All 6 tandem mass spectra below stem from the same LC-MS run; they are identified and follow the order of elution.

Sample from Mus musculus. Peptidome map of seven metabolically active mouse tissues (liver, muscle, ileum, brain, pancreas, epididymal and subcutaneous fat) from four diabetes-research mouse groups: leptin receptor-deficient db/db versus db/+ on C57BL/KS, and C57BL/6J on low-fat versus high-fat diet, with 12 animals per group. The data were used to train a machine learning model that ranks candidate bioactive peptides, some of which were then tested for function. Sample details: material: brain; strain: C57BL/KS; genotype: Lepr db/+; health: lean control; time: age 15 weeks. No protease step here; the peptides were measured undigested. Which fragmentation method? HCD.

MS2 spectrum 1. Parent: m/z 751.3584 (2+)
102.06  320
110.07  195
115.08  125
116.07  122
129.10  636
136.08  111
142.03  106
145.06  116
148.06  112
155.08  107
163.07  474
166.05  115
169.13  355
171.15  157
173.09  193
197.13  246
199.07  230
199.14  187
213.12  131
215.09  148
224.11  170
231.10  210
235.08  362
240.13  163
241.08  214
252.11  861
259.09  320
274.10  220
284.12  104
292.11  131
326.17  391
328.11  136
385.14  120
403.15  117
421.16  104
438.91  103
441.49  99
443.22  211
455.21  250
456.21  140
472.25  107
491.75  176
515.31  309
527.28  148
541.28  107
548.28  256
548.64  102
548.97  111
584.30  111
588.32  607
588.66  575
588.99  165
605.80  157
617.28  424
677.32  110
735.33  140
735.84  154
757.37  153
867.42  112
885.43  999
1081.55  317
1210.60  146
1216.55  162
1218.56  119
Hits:
* ATEKPTEQPVEESG 0.99
Precursor error: +5.2 ppm
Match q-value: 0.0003
Identified fragments:
102.06  320 [imm E]
110.07  195 [unknown]
115.08  125 [unknown]
116.07  122 [unknown]
129.10  636 [unknown]
136.08  111 [unknown]
142.03  106 [unknown]
145.06  116 [y2-H2O+]
148.06  112 [unknown]
155.08  107 [b2-H2O+]
163.07  474 [y2+]
166.05  115 [unknown]
169.13  355 [unknown]
171.15  157 [unknown]
173.09  193 [b2+]
197.13  246 [unknown]
199.07  230 [unknown]
199.14  187 [unknown]
213.12  131 [unknown]
215.09  148 [unknown]
224.11  170 [unknown]
231.10  210 [unknown]
235.08  362 [unknown]
240.13  163 [unknown]
241.08  214 [unknown]
252.11  861 [unknown]
259.09  320 [unknown]
274.10  220 [y3-H2O+]
284.12  104 [b3-H2O+]
292.11  131 [y3+]
326.17  391 [int PVE]
328.11  136 [unknown]
385.14  120 [unknown]
403.15  117 [y4-H2O+]
421.16  104 [y4+]
438.91  103 [unknown]
441.49  99 [unknown]
443.22  211 [b8++]
455.21  250 [int PVEE]
456.21  140 [int PTEQ]
472.25  107 [unknown]
491.75  176 [b9++]
515.31  309 [unknown]
527.28  148 [b5+]
541.28  107 [b10++]
548.28  256 [unknown]
548.64  102 [unknown]
548.97  111 [unknown]
584.30  111 [unknown]
588.32  607 [unknown]
588.66  575 [unknown]
588.99  165 [unknown]
605.80  157 [b11++]
617.28  424 [y6+]
677.32  110 [unknown]
735.33  140 [unknown]
735.84  154 [unknown]
757.37  153 [b7+]
867.42  112 [b8-H2O+]
885.43  999 [b8+]
1081.55  317 [b10+]
1210.60  146 [b11+]
1216.55  162 [unknown]
1218.56  119 [unknown]

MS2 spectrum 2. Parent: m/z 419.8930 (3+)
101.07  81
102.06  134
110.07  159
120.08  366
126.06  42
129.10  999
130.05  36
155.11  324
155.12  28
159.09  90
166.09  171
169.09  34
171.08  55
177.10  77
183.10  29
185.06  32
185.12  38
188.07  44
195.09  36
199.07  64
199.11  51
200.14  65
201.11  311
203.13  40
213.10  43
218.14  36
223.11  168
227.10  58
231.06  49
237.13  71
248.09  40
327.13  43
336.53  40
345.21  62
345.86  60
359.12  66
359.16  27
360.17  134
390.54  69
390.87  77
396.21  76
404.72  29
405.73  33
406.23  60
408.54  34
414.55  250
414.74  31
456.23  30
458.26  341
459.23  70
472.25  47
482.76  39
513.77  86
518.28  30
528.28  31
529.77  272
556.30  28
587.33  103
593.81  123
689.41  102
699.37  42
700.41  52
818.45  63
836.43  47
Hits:
* AKDDQLKVHGF 0.99
Precursor error: +4.6 ppm
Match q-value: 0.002
Identified fragments:
101.07  81 [imm Q]
102.06  134 [unknown]
110.07  159 [imm H]
120.08  366 [imm F]
126.06  42 [unknown]
129.10  999 [unknown]
130.05  36 [unknown]
155.11  324 [unknown]
155.12  28 [unknown]
159.09  90 [unknown]
166.09  171 [y1+]
169.09  34 [unknown]
171.08  55 [unknown]
177.10  77 [unknown]
183.10  29 [unknown]
185.06  32 [unknown]
185.12  38 [unknown]
188.07  44 [unknown]
195.09  36 [unknown]
199.07  64 [unknown]
199.11  51 [unknown]
200.14  65 [b2+]
201.11  311 [unknown]
203.13  40 [unknown]
213.10  43 [unknown]
218.14  36 [unknown]
223.11  168 [y2+]
227.10  58 [unknown]
231.06  49 [unknown]
237.13  71 [unknown]
248.09  40 [unknown]
327.13  43 [unknown]
336.53  40 [unknown]
345.21  62 [unknown]
345.86  60 [unknown]
359.12  66 [int DDQ]
359.16  27 [int KDD]
360.17  134 [y3+]
390.54  69 [unknown]
390.87  77 [unknown]
396.21  76 [y10+++]
404.72  29 [unknown]
405.73  33 [unknown]
406.23  60 [y7-NH3++]
408.54  34 [unknown]
414.55  250 [unknown]
414.74  31 [y7++]
456.23  30 [unknown]
458.26  341 [unknown]
459.23  70 [y4+]
472.25  47 [y8++]
482.76  39 [unknown]
513.77  86 [unknown]
518.28  30 [b9++]
528.28  31 [unknown]
529.77  272 [y9++]
556.30  28 [unknown]
587.33  103 [y5+]
593.81  123 [y10++]
689.41  102 [unknown]
699.37  42 [unknown]
700.41  52 [y6+]
818.45  63 [unknown]
836.43  47 [unknown]

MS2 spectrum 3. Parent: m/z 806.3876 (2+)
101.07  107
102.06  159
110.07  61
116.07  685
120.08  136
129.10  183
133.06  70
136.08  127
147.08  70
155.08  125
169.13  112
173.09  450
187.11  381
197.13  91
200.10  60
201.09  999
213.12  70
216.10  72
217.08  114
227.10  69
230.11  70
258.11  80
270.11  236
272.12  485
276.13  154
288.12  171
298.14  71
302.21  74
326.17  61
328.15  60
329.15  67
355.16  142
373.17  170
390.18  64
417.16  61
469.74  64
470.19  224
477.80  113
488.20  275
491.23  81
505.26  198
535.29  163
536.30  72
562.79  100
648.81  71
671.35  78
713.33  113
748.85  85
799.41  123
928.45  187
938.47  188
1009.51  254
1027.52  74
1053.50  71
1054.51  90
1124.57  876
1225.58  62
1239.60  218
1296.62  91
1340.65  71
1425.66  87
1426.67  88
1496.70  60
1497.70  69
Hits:
* AEATDPVEQRAQEAP 0.99
Precursor error: +4.4 ppm
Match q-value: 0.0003
Identified fragments:
101.07  107 [imm Q]
102.06  159 [imm E]
110.07  61 [unknown]
116.07  685 [y1+]
120.08  136 [unknown]
129.10  183 [unknown]
133.06  70 [unknown]
136.08  127 [unknown]
147.08  70 [unknown]
155.08  125 [unknown]
169.13  112 [int PV-CO]
173.09  450 [a2+]
187.11  381 [y2+]
197.13  91 [int PV]
200.10  60 [int AQ]
201.09  999 [b2+]
213.12  70 [unknown]
216.10  72 [unknown]
217.08  114 [int TD]
227.10  69 [unknown]
230.11  70 [int EQ-CO]
258.11  80 [int EQ]
270.11  236 [int ATD-H2O]
272.12  485 [b3+]
276.13  154 [unknown]
288.12  171 [int ATD]
298.14  71 [y3-H2O+]
302.21  74 [unknown]
326.17  61 [int PVE]
328.15  60 [unknown]
329.15  67 [int AQE]
355.16  142 [b4-H2O+]
373.17  170 [b4+]
390.18  64 [unknown]
417.16  61 [int EATD]
469.74  64 [unknown]
470.19  224 [b5-H2O+]
477.80  113 [unknown]
488.20  275 [b5+]
491.23  81 [unknown]
505.26  198 [y9-H2O++]
535.29  163 [unknown]
536.30  72 [unknown]
562.79  100 [y10++]
648.81  71 [b12++]
671.35  78 [y6+]
713.33  113 [b13++]
748.85  85 [b14++]
799.41  123 [y7+]
928.45  187 [y8+]
938.47  188 [unknown]
1009.51  254 [y9-H2O+]
1027.52  74 [y9+]
1053.50  71 [unknown]
1054.51  90 [unknown]
1124.57  876 [y10+]
1225.58  62 [unknown]
1239.60  218 [y11+]
1296.62  91 [b12+]
1340.65  71 [y12+]
1425.66  87 [b13+]
1426.67  88 [b13+ isotope]
1496.70  60 [b14+]
1497.70  69 [b14+ isotope]

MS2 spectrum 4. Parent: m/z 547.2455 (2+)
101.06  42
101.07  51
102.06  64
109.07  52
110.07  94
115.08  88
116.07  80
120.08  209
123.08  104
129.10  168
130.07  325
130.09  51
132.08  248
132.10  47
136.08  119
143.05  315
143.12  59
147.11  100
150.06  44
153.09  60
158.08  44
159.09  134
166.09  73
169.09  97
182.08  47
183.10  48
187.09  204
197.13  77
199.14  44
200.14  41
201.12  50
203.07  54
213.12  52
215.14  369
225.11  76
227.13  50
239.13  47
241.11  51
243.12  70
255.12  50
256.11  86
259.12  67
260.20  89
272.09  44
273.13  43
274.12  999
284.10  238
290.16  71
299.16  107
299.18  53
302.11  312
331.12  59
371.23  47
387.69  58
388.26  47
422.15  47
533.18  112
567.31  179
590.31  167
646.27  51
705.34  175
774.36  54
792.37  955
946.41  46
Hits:
* DWSDSDQIK 0.99
Precursor error: +3.7 ppm
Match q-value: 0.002
Identified fragments:
101.06  42 [unknown]
101.07  51 [imm Q]
102.06  64 [unknown]
109.07  52 [unknown]
110.07  94 [unknown]
115.08  88 [unknown]
116.07  80 [unknown]
120.08  209 [unknown]
123.08  104 [unknown]
129.10  168 [y1-H2O+]
130.07  325 [unknown]
130.09  51 [y1-NH3+]
132.08  248 [unknown]
132.10  47 [unknown]
136.08  119 [unknown]
143.05  315 [unknown]
143.12  59 [unknown]
147.11  100 [y1+]
150.06  44 [unknown]
153.09  60 [unknown]
158.08  44 [unknown]
159.09  134 [imm W]
166.09  73 [unknown]
169.09  97 [unknown]
182.08  47 [unknown]
183.10  48 [unknown]
187.09  204 [unknown]
197.13  77 [unknown]
199.14  44 [unknown]
200.14  41 [unknown]
201.12  50 [unknown]
203.07  54 [int SD]
213.12  52 [unknown]
215.14  369 [unknown]
225.11  76 [unknown]
227.13  50 [unknown]
239.13  47 [unknown]
241.11  51 [unknown]
243.12  70 [unknown]
255.12  50 [unknown]
256.11  86 [unknown]
259.12  67 [unknown]
260.20  89 [y2+]
272.09  44 [unknown]
273.13  43 [unknown]
274.12  999 [a2+]
284.10  238 [b2-H2O+]
290.16  71 [unknown]
299.16  107 [unknown]
299.18  53 [unknown]
302.11  312 [b2+]
331.12  59 [int SDQ]
371.23  47 [y3-NH3+]
387.69  58 [y7-H2O++]
388.26  47 [y3+]
422.15  47 [unknown]
533.18  112 [unknown]
567.31  179 [unknown]
590.31  167 [y5+]
646.27  51 [unknown]
705.34  175 [y6+]
774.36  54 [y7-H2O+]
792.37  955 [y7+]
946.41  46 [unknown]

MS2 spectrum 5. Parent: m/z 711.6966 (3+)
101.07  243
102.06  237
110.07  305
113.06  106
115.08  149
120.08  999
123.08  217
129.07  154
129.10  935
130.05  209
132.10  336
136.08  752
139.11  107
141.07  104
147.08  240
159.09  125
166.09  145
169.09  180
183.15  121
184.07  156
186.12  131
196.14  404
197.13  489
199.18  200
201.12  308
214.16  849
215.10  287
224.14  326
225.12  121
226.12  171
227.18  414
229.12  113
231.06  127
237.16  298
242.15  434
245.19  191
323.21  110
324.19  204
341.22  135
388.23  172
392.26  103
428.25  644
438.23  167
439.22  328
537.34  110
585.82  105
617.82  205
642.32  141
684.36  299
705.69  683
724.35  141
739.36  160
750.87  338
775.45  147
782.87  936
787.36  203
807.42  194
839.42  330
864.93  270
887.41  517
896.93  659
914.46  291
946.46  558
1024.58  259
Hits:
* QLVDISQDNALRDEM[Oxidation]RTL 0.90
Precursor error: +6.9 ppm
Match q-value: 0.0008
Identified fragments:
101.07  243 [a1+]
102.06  237 [imm E]
110.07  305 [unknown]
113.06  106 [unknown]
115.08  149 [unknown]
120.08  999 [unknown]
123.08  217 [unknown]
129.07  154 [unknown]
129.10  935 [unknown]
130.05  209 [unknown]
132.10  336 [y1+]
136.08  752 [unknown]
139.11  107 [unknown]
141.07  104 [unknown]
147.08  240 [unknown]
159.09  125 [unknown]
166.09  145 [unknown]
169.09  180 [unknown]
183.15  121 [unknown]
184.07  156 [unknown]
186.12  131 [y3-H2O++]
196.14  404 [unknown]
197.13  489 [unknown]
199.18  200 [unknown]
201.12  308 [unknown]
214.16  849 [a2+]
215.10  287 [unknown]
224.14  326 [b2-H2O+]
225.12  121 [b2-NH3+]
226.12  171 [unknown]
227.18  414 [unknown]
229.12  113 [unknown]
231.06  127 [unknown]
237.16  298 [unknown]
242.15  434 [b2+]
245.19  191 [unknown]
323.21  110 [b3-H2O+]
324.19  204 [b3-NH3+]
341.22  135 [b3+]
388.23  172 [unknown]
392.26  103 [unknown]
428.25  644 [unknown]
438.23  167 [b4-H2O+]
439.22  328 [b4-NH3+]
537.34  110 [unknown]
585.82  105 [y10-CH4SO++]
617.82  205 [y10++]
642.32  141 [unknown]
684.36  299 [unknown]
705.69  683 [prec-H2O+++]
724.35  141 [unknown]
739.36  160 [y12++]
750.87  338 [y13-CH4SO++]
775.45  147 [unknown]
782.87  936 [y13++]
787.36  203 [unknown]
807.42  194 [y14-CH4SO++]
839.42  330 [y14++]
864.93  270 [y15-CH4SO++]
887.41  517 [unknown]
896.93  659 [y15++]
914.46  291 [y16-CH4SO++]
946.46  558 [y16++]
1024.58  259 [unknown]

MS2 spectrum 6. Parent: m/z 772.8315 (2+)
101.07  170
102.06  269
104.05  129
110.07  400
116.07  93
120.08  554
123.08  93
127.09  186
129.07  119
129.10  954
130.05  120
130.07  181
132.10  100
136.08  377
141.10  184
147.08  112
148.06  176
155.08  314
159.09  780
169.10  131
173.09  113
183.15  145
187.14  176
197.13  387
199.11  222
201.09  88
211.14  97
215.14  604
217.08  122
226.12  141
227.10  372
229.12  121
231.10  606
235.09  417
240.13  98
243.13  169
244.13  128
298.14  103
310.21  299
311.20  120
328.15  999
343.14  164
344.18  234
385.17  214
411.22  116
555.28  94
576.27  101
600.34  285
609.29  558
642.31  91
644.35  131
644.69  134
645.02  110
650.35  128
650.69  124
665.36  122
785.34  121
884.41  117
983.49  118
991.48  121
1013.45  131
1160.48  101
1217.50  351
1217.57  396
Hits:
* SSWWTHVEM[Oxidation]GPPD 0.99
Precursor error: +5.3 ppm
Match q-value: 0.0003
Identified fragments:
101.07  170 [unknown]
102.06  269 [imm E]
104.05  129 [imm M]
110.07  400 [imm H]
116.07  93 [unknown]
120.08  554 [unknown]
123.08  93 [unknown]
127.09  186 [unknown]
129.07  119 [unknown]
129.10  954 [unknown]
130.05  120 [unknown]
130.07  181 [unknown]
132.10  100 [unknown]
136.08  377 [unknown]
141.10  184 [unknown]
147.08  112 [a2+]
148.06  176 [unknown]
155.08  314 [unknown]
159.09  780 [imm W]
169.10  131 [unknown]
173.09  113 [unknown]
183.15  145 [unknown]
187.14  176 [unknown]
197.13  387 [unknown]
199.11  222 [unknown]
201.09  88 [unknown]
211.14  97 [unknown]
215.14  604 [unknown]
217.08  122 [unknown]
226.12  141 [unknown]
227.10  372 [unknown]
229.12  121 [unknown]
231.10  606 [y2+]
235.09  417 [unknown]
240.13  98 [unknown]
243.13  169 [unknown]
244.13  128 [unknown]
298.14  103 [unknown]
310.21  299 [unknown]
311.20  120 [unknown]
328.15  999 [y3+]
343.14  164 [b3-H2O+]
344.18  234 [unknown]
385.17  214 [y4+]
411.22  116 [unknown]
555.28  94 [unknown]
576.27  101 [unknown]
600.34  285 [unknown]
609.29  558 [unknown]
642.31  91 [unknown]
644.35  131 [unknown]
644.69  134 [unknown]
645.02  110 [unknown]
650.35  128 [unknown]
650.69  124 [unknown]
665.36  122 [unknown]
785.34  121 [b6+]
884.41  117 [b7+]
983.49  118 [unknown]
991.48  121 [unknown]
1013.45  131 [b8+]
1160.48  101 [b9+]
1217.50  351 [b10+]
1217.57  396 [unknown]